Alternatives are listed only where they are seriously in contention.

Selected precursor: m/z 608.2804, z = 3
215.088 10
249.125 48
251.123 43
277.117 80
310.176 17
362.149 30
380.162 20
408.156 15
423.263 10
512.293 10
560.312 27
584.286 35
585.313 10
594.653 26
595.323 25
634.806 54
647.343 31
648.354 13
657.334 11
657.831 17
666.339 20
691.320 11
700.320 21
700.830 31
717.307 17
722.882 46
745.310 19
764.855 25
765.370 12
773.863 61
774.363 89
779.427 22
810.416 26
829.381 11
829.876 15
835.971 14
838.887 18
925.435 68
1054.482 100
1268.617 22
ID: FEFMTIEDYSHLYK, confident, 99%
Modifications: none | Molecular formula: C86H119N17O25S | Calculated monoisotopic mass: 1821.8284 Da | Mass error: -4.9 ppm | Matched intensity: 69% | Bond coverage: 11 of 13 | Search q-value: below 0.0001 | Order not fixed by the main ion series: F1-E2, Y13-K14
Fragment annotation:
215.088 10 n/a
249.125 48 a2
251.123 43 n/a
277.117 80 b2
310.176 17 y2
362.149 30 int FMT-H2O
380.162 20 int FMT
408.156 15 int EFM
423.263 10 y3
512.293 10 n/a
560.312 27 y4
584.286 35 y9++
585.313 10 n/a
594.653 26 n/a
595.323 25 n/a
634.806 54 y10++
647.343 31 y5
648.354 13 n/a
657.334 11 n/a
657.831 17 n/a
666.339 20 n/a
691.320 11 y11-H2O++
700.320 21 y11++
700.830 31 n/a
717.307 17 n/a
722.882 46 n/a
745.310 19 n/a
764.855 25 y12-H2O++
765.370 12 n/a
773.863 61 y12++
774.363 89 y12++ isotope
779.427 22 n/a
810.416 26 y6
829.381 11 y13-H2O++
829.876 15 b13-H2O++
835.971 14 n/a
838.887 18 n/a
925.435 68 y7
1054.482 100 y8
1268.617 22 y10

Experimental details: Sample species: Flavobacterium sp. F52. Whole-cell proteomics of Flavobacterium strains grown on xyloglucan versus glucose as sole carbon source to identify the machinery for xyloglucan utilisation. Triplicate cultures were compared by label-free quantification, revealing an induced polysaccharide utilisation locus (XyGUL). Sample conditions: strain: DSM2064 (UW101); material: whole cells; medium: minimal A medium with glucose. Proteolysis was carried out with trypsin. The instrument was Orbitrap Fusion.